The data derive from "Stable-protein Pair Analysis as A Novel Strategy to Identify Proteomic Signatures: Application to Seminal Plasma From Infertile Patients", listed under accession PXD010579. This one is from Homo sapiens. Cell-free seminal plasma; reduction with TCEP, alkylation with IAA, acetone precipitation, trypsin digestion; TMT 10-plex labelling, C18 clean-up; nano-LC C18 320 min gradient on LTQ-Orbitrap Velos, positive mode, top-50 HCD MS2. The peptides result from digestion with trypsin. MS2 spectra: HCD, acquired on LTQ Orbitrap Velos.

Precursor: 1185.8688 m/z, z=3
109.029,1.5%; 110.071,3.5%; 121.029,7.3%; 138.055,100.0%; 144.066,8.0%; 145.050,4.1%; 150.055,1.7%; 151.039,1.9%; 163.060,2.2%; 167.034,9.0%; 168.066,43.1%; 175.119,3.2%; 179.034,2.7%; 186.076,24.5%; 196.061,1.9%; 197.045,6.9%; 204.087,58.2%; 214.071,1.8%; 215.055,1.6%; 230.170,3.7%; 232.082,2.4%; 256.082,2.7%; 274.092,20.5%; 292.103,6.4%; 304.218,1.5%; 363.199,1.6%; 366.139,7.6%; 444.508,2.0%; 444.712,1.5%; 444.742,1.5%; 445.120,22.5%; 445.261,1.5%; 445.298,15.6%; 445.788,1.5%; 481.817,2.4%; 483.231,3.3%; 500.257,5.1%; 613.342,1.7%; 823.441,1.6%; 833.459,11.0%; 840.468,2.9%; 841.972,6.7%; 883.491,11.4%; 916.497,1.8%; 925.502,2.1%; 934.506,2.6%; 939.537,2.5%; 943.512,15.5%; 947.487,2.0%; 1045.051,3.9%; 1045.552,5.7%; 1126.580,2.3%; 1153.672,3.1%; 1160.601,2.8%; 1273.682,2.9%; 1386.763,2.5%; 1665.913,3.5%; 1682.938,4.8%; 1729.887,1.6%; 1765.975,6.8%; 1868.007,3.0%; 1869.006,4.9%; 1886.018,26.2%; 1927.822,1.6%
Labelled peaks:
110.071	immonium H
138.055	ox HexNAc fragment
144.066	ox HexNAc fragment
168.066	ox HexNAc-2H2O
175.119	y1
186.076	ox HexNAc-H2O
204.087	ox HexNAc
230.170	intact tag
274.092	ox NeuAc-H2O
292.103	ox NeuAc
363.199	y3
366.139	ox HexHexNAc
483.231	y4-NH3
500.257	y4
613.342	y5
823.441	y7-NH3
840.468	y7
841.972	Y0++
939.537	y8
943.512	Y1++
1045.051	Y2++
1045.552	Y2++ isotope
1153.672	y10
1682.938	Y0
1886.018	Y1
Sequence: (+229.16)-GN(+1872.65)ETIVNLIHSTR - 0.90
Calculated mass: 3554.5819 Da | Error: +0.7 ppm | Share of listed intensity explained: 69% | Precursor neutral mass: 3554.585 Da